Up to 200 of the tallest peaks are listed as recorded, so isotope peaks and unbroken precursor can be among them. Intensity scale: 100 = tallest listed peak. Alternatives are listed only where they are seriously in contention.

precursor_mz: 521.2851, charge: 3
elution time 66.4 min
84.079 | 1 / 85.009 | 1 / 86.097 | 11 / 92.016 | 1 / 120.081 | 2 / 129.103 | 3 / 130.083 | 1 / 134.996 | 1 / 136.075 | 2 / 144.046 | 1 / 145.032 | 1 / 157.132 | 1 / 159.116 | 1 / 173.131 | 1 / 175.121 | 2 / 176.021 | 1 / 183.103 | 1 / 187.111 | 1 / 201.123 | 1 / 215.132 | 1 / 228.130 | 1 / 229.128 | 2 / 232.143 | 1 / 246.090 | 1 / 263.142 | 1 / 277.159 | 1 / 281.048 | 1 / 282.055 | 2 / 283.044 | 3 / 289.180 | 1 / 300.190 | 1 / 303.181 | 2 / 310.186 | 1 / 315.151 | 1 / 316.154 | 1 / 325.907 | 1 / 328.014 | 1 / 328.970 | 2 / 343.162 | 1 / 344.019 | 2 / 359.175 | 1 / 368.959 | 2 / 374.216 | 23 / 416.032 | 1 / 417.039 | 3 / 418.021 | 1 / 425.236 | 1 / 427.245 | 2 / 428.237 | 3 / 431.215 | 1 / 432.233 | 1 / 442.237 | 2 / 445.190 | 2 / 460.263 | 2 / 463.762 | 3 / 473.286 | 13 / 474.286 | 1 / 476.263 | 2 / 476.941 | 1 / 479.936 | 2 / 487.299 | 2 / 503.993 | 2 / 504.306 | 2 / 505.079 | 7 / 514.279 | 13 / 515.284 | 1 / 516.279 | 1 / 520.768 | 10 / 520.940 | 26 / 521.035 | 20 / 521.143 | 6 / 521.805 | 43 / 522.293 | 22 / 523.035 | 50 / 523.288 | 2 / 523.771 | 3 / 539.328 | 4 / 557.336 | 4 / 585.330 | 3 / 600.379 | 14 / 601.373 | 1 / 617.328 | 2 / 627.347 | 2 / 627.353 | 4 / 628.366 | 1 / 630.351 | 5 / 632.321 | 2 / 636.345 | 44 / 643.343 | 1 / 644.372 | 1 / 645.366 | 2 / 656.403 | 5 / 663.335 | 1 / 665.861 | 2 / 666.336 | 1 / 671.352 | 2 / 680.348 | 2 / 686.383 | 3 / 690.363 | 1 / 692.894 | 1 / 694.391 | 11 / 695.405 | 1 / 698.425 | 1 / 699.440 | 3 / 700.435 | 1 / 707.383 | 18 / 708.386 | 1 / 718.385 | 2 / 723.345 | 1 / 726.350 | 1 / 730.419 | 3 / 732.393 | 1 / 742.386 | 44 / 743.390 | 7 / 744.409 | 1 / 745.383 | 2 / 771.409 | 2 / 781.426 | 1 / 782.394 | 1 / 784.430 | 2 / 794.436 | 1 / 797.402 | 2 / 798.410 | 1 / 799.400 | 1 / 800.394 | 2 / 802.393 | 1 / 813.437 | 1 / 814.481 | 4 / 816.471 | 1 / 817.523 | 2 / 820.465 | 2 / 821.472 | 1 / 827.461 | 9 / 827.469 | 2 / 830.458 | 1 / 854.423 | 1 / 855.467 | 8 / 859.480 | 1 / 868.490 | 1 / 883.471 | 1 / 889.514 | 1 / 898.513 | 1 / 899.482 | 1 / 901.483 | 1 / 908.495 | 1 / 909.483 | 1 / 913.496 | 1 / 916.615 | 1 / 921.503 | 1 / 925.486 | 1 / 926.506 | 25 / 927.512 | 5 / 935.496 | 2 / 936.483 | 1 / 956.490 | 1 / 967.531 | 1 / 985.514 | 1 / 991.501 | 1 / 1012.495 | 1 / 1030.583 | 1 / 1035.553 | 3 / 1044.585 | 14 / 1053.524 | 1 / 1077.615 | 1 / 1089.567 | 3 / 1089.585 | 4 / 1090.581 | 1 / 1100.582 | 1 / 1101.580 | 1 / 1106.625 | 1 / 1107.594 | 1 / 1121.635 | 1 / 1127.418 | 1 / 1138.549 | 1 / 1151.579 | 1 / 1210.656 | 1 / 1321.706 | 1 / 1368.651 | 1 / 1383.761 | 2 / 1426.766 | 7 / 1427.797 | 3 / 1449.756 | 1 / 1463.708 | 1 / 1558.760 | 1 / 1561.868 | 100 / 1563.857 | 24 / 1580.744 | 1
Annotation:
175.121 y1 +R
232.143 y2 +G
303.181 y3 +A
374.216 y4 +A
473.286 y5 +V
636.345 y6 +Y
707.383 y7 +A
820.465 y8 +L
935.496 y9 +D
427.245 b5
514.279 b6 +S
627.353 b7 +L
742.386 b8 +D
855.467 b9 +L
428.237 b9(2+)
926.506 b10 +A
463.762 b10(2+)
1089.567 b11 +Y
630.351 b13(2+) +VA
665.861 b14(2+) +A
690.363 y7-NH3
1030.583 y10-H2O
516.279 y10-NH3(2+)
908.495 b10-H2O
909.483 b10-NH3
827.469 a9
898.513 a10
781.426 p(2+)
86.097 immonium L/I
136.075 immonium Y
474.286 y5 13C
515.284 b6 13C
708.386 y7 13C
743.390 b8 13C
821.472 y8 13C
927.512 b10 13C
Matches:
#1 RAGAASLDLAYVAAGR - confident
Modified residues: none
Calculated monoisotopic mass: 1560.8372 Da
Mass error: -2.4 ppm
Bond coverage: 11 of 15
Observed mass: 1560.833 Da

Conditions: This one is from Pseudomonas fluorescens. Pseudomonas fluorescens isolates from an apple packhouse that inhibit Listeria on solid media were profiled by whole-cell lysate proteomics to compare secretion system proteins, especially the type VI secretion system, among strains. Four strains were analysed. Experimental condition: material: cells; medium: BHI broth; time: 24 h growth; extract: whole-cell lysate, tryptic digest. Proteins were digested with trypsin. MS used: TripleTOF 6600.